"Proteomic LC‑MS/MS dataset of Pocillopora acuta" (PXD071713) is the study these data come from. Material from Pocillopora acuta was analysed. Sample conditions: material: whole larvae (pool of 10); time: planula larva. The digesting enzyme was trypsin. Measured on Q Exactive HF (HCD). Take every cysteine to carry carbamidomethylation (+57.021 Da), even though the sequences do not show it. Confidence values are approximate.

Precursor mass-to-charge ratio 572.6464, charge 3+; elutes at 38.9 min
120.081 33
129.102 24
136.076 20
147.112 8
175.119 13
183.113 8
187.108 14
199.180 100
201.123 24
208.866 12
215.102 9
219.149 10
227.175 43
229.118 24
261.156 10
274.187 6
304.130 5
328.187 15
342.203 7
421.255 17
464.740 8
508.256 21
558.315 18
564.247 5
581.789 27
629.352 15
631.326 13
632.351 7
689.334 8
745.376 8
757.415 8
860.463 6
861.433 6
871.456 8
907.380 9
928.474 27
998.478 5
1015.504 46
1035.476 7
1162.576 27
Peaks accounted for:
y_1 +R	175.119
y_2 +V	274.187
y_3 +F	421.255
y_4 +H	558.315
y_5 +A	629.352
y_6 +Q	757.415
y_7 +N	871.456
y_8 +G	928.474
y_8++	464.740
y_9 +S	1015.504
y_9++	508.256
y_10 +F	1162.576
y_10++	581.789
y_11++ +V	631.326
y_13++ +LD	745.376
b_2 +LI	227.175
y_9-NH3	998.478
a_2	199.180
internal-DV-CO	187.108
internal-LD-CO	201.123
internal-DV	215.102
internal-LD	229.118
internal-LDV	328.187
internal-ILD	342.203
immonium F	120.081
Call: LILDVFSGNQAHFVR
Conf.: very high
Mods: none
Elemental formula: C79H122N22O21
Precursor error: +1.1 ppm
Precursor neutral mass: 1714.917 Da
Residues the ladder does not order: L3-D4